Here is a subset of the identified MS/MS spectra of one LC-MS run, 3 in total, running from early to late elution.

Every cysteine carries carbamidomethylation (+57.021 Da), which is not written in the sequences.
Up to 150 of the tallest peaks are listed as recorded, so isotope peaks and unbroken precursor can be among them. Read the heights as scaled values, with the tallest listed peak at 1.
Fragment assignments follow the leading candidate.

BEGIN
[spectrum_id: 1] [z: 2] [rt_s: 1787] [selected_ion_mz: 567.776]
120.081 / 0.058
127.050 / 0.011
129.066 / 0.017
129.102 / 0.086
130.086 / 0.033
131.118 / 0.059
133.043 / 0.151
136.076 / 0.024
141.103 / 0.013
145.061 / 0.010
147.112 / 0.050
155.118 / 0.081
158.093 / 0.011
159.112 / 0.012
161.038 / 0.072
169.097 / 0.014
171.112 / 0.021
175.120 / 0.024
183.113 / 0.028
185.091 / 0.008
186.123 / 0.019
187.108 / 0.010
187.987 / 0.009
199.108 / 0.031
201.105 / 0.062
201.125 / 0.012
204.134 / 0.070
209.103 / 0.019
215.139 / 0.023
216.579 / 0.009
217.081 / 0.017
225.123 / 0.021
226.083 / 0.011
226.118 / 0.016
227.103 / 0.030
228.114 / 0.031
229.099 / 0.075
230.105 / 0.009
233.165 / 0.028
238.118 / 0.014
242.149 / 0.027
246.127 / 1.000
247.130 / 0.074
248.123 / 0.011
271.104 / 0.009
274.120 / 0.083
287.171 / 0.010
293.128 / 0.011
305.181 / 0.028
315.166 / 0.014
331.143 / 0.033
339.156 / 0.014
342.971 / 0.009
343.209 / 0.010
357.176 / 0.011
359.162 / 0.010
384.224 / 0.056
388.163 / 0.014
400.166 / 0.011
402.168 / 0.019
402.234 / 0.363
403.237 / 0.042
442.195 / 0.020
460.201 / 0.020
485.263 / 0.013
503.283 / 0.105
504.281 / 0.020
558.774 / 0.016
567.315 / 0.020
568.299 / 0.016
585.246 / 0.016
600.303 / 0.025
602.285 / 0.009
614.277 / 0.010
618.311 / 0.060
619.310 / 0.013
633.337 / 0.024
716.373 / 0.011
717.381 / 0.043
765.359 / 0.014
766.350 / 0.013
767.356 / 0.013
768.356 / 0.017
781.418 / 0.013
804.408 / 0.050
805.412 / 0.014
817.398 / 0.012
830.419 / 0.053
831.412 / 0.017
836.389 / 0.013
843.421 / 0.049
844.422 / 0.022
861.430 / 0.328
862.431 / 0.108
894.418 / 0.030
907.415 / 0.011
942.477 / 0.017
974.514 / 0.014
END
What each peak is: GS-H2O internal 127.05 | y1-H2O 129.10 | y1-NH3 130.09 | a1 133.04 | GS internal 145.06 | y1 147.11 | IG internal 171.11 | y2-H2O 186.12 | y2-NH3 187.11 | TP internal 199.11 | y2 204.13 | DT internal 217.08 | a2 246.13 | a2 iso1 247.13 | b2 274.12 | y3-H2O 287.17 | y3 305.18 | b3 331.14 | TPTG internal 357.18 | y4-H2O 384.22 | b4-H2O 400.17 | y4 402.23 | y4 iso1 403.24 | y5 503.28 | precursor-H2O^2 558.77 | y6-H2O 600.30 | y6 618.31 | y6 iso1 619.31 | y7 717.38 | y8 804.41 | y8 iso1 805.41 | y9-H2O 843.42 | y9-H2O iso1 844.42 | y9 861.43 | y9 iso1 862.43 | y10 974.51
Ranked matches: {"CIGSVDTPTGK": "99%"}
Matched intensity: 70% | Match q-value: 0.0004 | Protein match: Amidophosphoribosyltransferase (purF, Q1LKI9) | Location: 193-203 | Organism: Cupriavidus metallidurans

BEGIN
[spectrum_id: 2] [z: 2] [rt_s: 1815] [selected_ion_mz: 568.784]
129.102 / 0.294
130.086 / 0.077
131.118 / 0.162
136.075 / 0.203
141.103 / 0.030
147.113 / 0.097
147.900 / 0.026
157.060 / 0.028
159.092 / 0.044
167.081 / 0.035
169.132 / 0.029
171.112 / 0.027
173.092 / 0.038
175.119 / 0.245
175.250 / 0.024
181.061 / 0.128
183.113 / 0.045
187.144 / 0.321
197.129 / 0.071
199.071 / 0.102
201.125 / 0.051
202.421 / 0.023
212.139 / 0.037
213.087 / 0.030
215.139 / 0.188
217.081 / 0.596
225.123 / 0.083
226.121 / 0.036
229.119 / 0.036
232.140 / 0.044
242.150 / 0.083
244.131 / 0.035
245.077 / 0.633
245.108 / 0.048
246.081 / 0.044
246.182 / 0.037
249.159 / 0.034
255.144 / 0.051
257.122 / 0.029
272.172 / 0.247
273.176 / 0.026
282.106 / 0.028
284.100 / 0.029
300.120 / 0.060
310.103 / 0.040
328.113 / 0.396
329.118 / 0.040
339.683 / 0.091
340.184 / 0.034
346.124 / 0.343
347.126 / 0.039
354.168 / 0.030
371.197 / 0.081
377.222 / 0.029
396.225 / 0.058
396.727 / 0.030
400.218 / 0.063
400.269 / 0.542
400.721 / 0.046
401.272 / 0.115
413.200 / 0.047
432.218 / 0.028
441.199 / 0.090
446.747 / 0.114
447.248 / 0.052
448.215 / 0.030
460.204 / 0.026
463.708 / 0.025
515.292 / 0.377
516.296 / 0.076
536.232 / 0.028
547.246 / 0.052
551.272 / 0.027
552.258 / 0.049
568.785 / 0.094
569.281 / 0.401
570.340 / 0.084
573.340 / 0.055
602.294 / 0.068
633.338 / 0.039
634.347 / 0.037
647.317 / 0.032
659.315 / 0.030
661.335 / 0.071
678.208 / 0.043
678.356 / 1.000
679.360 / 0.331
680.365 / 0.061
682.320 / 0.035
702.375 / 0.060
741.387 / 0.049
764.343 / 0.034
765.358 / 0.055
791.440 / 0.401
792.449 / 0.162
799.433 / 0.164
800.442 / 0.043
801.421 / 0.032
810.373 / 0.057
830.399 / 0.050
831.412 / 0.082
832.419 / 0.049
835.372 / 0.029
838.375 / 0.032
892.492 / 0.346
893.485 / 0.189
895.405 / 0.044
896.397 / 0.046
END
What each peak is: immonium Y 136.08 | y1 175.12 | TL-CO internal 187.14 | TL-H2O internal 197.13 | TL internal 215.14 | a2 217.08 | DK internal 244.13 | b2 245.08 | b2 iso1 246.08 | y2-NH3 255.14 | y2 272.17 | y2 iso1 273.18 | b3-H2O 328.11 | b3-H2O iso1 329.12 | y5^2 339.68 | y5^2 iso1 340.18 | b3 346.12 | b3 iso1 347.13 | y6^2 396.23 | y6^2 iso1 396.73 | y3 400.27 | y3 iso1 401.27 | b4-H2O 441.20 | y7^2 446.75 | y7^2 iso1 447.25 | y4 515.29 | y4 iso1 516.30 | precursor^2 568.79 | y5-NH3 661.34 | y5 678.36 | y5 iso1 679.36 | y5 iso2 680.37 | y6 791.44 | y6 iso1 792.45 | y7 892.49
Ranked matches: {"DETLYDKPR": "99%"}
Matched intensity: 64% | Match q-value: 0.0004 | Protein match: GTPase Obg (obg, Q1LIQ0) | Location: 271-279 | Organism: Cupriavidus metallidurans

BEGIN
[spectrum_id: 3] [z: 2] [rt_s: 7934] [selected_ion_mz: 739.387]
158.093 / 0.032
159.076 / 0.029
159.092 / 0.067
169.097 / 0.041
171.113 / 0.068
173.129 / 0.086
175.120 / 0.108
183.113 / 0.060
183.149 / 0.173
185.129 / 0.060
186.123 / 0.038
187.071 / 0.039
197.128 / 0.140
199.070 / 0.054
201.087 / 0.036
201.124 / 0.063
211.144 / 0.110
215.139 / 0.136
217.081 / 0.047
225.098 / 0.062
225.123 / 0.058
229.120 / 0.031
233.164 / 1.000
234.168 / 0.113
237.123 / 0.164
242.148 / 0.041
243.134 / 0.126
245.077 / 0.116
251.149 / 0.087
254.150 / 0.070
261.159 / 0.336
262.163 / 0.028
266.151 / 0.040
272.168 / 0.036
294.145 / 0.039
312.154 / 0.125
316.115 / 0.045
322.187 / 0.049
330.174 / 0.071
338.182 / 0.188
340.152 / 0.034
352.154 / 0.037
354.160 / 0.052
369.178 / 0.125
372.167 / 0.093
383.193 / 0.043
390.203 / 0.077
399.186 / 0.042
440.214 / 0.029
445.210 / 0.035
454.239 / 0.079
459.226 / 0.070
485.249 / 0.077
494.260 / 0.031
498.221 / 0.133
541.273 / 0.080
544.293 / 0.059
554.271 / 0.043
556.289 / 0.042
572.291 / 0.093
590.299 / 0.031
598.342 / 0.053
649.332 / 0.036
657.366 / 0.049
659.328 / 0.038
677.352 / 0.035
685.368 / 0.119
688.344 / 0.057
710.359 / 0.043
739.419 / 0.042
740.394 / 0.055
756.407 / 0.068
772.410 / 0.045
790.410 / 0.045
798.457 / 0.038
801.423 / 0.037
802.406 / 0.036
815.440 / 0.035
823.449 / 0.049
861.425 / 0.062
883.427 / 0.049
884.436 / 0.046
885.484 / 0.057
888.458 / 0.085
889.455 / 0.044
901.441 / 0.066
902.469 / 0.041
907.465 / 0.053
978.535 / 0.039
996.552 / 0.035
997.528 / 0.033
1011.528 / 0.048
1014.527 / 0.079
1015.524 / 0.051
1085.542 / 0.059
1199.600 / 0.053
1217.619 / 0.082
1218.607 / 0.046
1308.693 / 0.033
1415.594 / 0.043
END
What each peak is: y2-NH3 187.07 | a2 233.16 | a2 iso1 234.17 | b2 261.16 | b2 iso1 262.16 | HLA internal 322.19 | SHL internal 338.18 | FSH internal 372.17 | b3 390.20 | y4 454.24 | b4-H2O 459.23 | LFSH internal 485.25 | y5 541.27 | b10-H2O^2 572.29 | b6 677.35 | y6 688.34 | y7 801.42 | y8 888.46 | y8 iso1 889.46 | y11-H2O 1199.60 | y11 1217.62
Ranked matches: {"FIESLSLFSHLAN": "99%"}
Matched intensity: 36% | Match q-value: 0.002 | Protein match: O-Acetylhomoserine sulfhydrylase (metY, Q1LPA6) | Location: 373-385 | Organism: Cupriavidus metallidurans

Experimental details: Species sampled: Cupriavidus metallidurans CH34. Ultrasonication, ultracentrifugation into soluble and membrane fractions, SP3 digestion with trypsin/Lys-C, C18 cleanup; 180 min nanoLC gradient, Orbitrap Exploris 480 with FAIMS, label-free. Sample conditions: medium: Tris-buffered mineral salt medium with sodium gluconate. The protease here was trypsin. Recorded with HCD fragmentation (instrument: Orbitrap Exploris 480).